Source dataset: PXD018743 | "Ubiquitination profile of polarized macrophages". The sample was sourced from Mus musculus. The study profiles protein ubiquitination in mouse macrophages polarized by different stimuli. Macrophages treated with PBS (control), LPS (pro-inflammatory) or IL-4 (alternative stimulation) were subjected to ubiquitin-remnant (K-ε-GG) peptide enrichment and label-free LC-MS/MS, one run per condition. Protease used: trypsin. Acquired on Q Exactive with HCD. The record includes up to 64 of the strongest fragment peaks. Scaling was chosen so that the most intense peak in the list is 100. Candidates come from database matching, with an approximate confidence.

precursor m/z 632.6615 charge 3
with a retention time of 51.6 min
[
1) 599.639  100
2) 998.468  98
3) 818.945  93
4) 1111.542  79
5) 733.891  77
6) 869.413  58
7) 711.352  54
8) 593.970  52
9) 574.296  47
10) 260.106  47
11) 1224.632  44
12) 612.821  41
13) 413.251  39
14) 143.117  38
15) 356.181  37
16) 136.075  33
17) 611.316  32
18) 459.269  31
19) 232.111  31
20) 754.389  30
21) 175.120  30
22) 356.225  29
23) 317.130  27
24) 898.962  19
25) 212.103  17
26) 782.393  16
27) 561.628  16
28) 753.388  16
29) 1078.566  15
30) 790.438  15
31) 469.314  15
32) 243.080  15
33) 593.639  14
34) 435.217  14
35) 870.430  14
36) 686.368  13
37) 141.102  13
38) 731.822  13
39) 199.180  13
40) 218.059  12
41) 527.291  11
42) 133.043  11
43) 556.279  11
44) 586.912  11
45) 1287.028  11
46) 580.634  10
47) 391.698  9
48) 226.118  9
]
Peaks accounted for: C(cam) immonium (133.043), y1 (175.120), int C(cam)G (218.059), a2 (232.111), b2 (260.106), b3 (317.130), y6^2+ (356.181), y7^2+ (391.698), int GLK(gg) (413.251), y8^2+ (435.217), y4 (459.269), int LK(gg)L (469.314), y13^3+ (527.291), y10^2+ (556.279), y5 (574.296), y15^3+ (599.639), y11^2+ (612.821), y6 (711.352), y12^2+ (733.891), y7 (782.393), y13^2+ (790.438), y14^2+ (818.945), y8 (869.413), y15^2+ (898.962), y9 (998.468), y10 (1111.542), y11 (1224.632)
Rank 1: VC(cam)GLK(gg)LIESAHDNGLR, probability 99%
Modified residues: carbamidomethylation on C2 and a diglycine remnant of ubiquitin on K5 | Theoretical neutral mass: 1894.9683 Da | Error: -3.0 ppm | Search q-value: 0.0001 | Measured neutral mass: 1894.963 Da